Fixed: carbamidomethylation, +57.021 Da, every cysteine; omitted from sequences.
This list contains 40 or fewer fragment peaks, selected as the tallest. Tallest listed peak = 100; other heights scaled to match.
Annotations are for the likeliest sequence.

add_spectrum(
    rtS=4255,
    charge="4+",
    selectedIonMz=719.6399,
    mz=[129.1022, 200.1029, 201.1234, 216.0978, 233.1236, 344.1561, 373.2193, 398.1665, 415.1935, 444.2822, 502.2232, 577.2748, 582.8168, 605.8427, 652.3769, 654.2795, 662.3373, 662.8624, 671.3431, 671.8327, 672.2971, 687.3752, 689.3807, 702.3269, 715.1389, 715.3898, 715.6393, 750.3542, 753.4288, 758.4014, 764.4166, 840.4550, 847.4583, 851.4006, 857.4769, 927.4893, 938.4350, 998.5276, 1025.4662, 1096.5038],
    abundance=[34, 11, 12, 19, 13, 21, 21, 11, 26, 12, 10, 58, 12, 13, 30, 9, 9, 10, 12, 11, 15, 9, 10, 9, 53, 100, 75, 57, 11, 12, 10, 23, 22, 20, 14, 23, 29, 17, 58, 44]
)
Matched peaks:
- y4, 444.2822
- y6, 687.3752
- y7, 758.4014
- y8, 857.4769
- y11++, 605.8427
- y15++, 847.4583
- y20+++, 764.4166
- y22+++, 840.4550
- y1-H2O, 129.1022
- b10-H2O++, 582.8168
- a2, 201.1234
- p-H2O++++, 715.1389
- p-NH3++++, 715.3898
- p-NH3++++ M+1, 715.6393
Putative IDs:
* EVKVEPEKKDPEKEPQKVANEPSLK 90%
Calculated mass: 2874.5339 Da; Share of listed intensity explained: 42%; Backbone bonds with an ion: 8 of 24; Protein: Ensconsin (MAP7, Q14244); Protein positions: 375-399; Taxon: Homo sapiens; Order not shown by the fragments: E1-K3, V4-E5, P6-D10, P11-E14, P15-K17, N20-E21, P22-K25

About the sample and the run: Taxonomy: Homo sapiens. Experimental condition: strain: HCC1143; material: cells; extract: HLA class I bound peptides (immunoprecipitation); method: Q Exactive. Fragmentation: HCD.